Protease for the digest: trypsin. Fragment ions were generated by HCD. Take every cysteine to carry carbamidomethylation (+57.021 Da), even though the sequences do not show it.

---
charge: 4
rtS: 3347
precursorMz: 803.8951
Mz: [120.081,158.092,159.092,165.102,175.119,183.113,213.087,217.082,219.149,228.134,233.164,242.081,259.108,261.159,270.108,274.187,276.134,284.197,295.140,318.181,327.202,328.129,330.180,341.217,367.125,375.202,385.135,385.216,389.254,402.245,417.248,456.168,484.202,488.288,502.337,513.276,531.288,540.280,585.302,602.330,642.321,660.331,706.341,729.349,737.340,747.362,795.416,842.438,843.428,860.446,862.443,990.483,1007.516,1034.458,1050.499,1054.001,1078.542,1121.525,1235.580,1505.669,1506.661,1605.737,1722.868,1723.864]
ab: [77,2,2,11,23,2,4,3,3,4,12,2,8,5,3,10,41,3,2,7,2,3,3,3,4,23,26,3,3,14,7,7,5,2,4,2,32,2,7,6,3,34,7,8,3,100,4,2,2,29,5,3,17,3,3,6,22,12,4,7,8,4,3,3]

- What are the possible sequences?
  FQVLNPTWSAEAHGLAPDGDVFLSEEQVR (prob. 0.99)

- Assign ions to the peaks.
  120.081 (imm. F) | 158.092 (y1-17) | 159.092 (imm. W) | 175.119 (y1) | 213.087 (internal-PD) | 217.082 (internal-SE) | 228.134 (internal-QV) | 233.164 (internal-FL-28) | 259.108 (b2-17) | 261.159 (internal-FL) | 270.108 (internal-PDG) | 274.187 (y2) | 276.134 (b2) | 327.202 (internal-VLN) | 341.217 (internal-QVL) | 375.202 (b3) | 385.135 (internal-PDGD) | 385.216 (y3-17) | 402.245 (y3) | 484.202 (internal-PDGDV) | 488.288 (b4) | 513.276 (y4-18) | 531.288 (y4) | 585.302 (b5-17) | 602.330 (b5) | 642.321 (y5-18) | 660.331 (y5) | 729.349 (y6-18) | 737.340 (y13-17^2+) | 747.362 (y6) | 842.438 (y7-18) | 843.428 (y7-17) | 860.446 (y7) | 990.483 (y8-17) | 1007.516 (y8) | 1054.001 (b20^2+) | 1722.868 (b16) | 1723.864 (b16 isotope)

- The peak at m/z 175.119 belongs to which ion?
  At m/z 175.119 the ion is y1, which denotes the last residue (R), charge 1+.

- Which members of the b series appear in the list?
  b2, b3, b4, b5, b16 and b20.

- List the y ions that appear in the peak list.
  y1, y2, y3, y4, y5, y6, y7 and y8.